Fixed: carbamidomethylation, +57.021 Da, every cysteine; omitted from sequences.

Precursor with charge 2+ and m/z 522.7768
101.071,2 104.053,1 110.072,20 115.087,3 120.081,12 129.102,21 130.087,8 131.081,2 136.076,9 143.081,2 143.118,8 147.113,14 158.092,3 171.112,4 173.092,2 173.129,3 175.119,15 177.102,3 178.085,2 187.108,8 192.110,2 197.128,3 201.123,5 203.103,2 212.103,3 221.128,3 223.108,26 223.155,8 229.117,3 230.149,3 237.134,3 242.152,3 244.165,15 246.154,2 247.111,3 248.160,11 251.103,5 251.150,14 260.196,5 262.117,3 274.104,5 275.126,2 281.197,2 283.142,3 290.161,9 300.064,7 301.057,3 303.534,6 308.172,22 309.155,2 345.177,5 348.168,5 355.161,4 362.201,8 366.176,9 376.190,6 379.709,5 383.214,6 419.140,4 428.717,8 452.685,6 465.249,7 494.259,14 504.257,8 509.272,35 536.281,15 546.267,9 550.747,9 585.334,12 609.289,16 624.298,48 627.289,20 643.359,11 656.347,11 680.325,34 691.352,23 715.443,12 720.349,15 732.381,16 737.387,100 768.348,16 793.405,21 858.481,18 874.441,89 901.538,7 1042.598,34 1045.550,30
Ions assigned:
* 147.113 = y1+ +K
* 248.160 = y2+ +T
* 362.201 = y3+ +N
* 509.272 = y4+ +F
* 624.298 = y5+ +D
* 737.387 = y6+ +L
* 874.441 = y7+ +H
* 171.112 = b2+ +AV
* 308.172 = b3+ +H
* 536.281 = b5+ +LD
* 129.102 = y1-H2O+
* 130.087 = y1-NH3+
* 230.149 = y2-H2O+
* 345.177 = y3-NH3+
* 720.349 = y6-NH3+
* 428.717 = y7-H2O++
* 290.161 = b3-H2O+
* 143.118 = a2+
* 201.123 = int. LD-CO
* 223.155 = int. HL-CO
* 229.117 = int. LD
* 237.134 = int. VH
* 251.150 = int. HL
* 262.117 = int. FN
* 366.176 = int. HLD
* 465.249 = int. VHLD
* 110.072 = imm(H)
* 120.081 = imm(F)
Best candidate: AVHLDFNTK (prob. 99%)
Modified residues: none | Monoisotopic mass: 1043.5400 Da | Explained intensity: 50% | Bond coverage: 7 of 8 | From protein: Acetohydroxy-acid reductoisomerase (CHLRE_10g434750v5, A8IAT4) | Position in protein: 39-47 | Protein's organism: Chlamydomonas reinhardtii | Measured neutral mass: 1043.539 Da | Residues the ladder does not order: A1-V2

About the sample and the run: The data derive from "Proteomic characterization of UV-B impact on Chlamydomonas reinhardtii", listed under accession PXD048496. The sample was prepared from Chlamydomonas reinhardtii. Cells disrupted with glass beads; membrane-enriched pellet solubilized in SDS/Laemmli, stacked in NuPAGE gel, in-gel trypsin digestion; nanoLC-MS/MS on a C18 column with 120-min gradient, Q Exactive HF, label-free. Conditions of this sample: material: cells, membrane-enriched pellet; treatment: UV-B; time: 16 h; medium: High Salt Medium. The proteins had been digested by trypsin. Recorded on Q Exactive HF.